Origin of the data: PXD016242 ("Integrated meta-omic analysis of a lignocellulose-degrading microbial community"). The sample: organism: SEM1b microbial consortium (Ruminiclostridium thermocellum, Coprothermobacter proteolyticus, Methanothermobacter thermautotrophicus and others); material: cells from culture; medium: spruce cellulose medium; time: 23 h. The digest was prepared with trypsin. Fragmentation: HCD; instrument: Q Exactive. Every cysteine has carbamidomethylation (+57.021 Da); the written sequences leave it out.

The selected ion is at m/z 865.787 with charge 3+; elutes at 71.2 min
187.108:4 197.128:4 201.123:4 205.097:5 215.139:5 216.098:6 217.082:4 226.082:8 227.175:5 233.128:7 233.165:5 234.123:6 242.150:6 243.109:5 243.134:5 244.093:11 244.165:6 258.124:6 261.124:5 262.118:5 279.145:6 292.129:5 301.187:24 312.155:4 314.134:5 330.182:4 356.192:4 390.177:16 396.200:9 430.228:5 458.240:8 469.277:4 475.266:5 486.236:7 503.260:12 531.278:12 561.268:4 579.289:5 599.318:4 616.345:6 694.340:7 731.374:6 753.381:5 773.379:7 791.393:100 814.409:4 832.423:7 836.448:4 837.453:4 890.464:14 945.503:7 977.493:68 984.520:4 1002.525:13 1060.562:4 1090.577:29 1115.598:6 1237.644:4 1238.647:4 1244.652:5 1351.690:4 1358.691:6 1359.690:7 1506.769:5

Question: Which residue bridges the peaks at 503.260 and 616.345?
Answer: The residue mass of leucine or isoleucine (L/I) is 113.084, which matches the gap of 113.085.

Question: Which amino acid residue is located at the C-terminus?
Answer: Lysine [K].

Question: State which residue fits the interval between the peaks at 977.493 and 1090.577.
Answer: The gap is 113.084, which matches leucine or isoleucine (L/I), residue mass 113.084.

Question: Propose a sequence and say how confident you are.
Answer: FGGQILDTLGIENFISVPYTEGPK (0.99)

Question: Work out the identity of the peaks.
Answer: 244.165 = y2 | 301.187 = y3 | 430.228 = y4 | 531.278 = y5 | 694.340 = y6 | 791.393 = y7 | 396.200 = y7 2+ | 890.464 = y8 | 977.493 = y9 | 1090.577 = y10 | 1237.644 = y11 | 1351.690 = y12 | 205.097 = b2 | 262.118 = b3 | 390.177 = b4 | 503.260 = b5 | 616.345 = b6 | 731.374 = b7 | 832.423 = b8 | 945.503 = b9 | 1002.525 = b10 | 1244.652 = b12 | 1358.691 = b13 | 773.379 = y7-H2O | 486.236 = b5-NH3 | 599.318 = b6-NH3 | 814.409 = b8-H2O | 984.520 = b10-H2O | 234.123 = a3 | 475.266 = a5 | 187.108 = int. SV | 197.128 = int. VP | 201.123 = int. IS | 215.139 = int. TL | 216.098 = int. EN-CO | 217.082 = int. DT | 226.082 = int. EN-H2O | 227.175 = int. IL | 233.128 = int. PY-CO | 242.150 = int. QI | 243.109 = int. GGQ | 243.134 = int. IE | 244.093 = int. EN | 261.124 = int. PY | 356.192 = int. GGQI | 1238.647 = y11 M+1 | 1359.690 = b13 M+1

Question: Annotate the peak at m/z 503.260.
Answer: The annotation at m/z 503.260 is b5, which stands for the first 5 residues (FGGQI), charge 1+.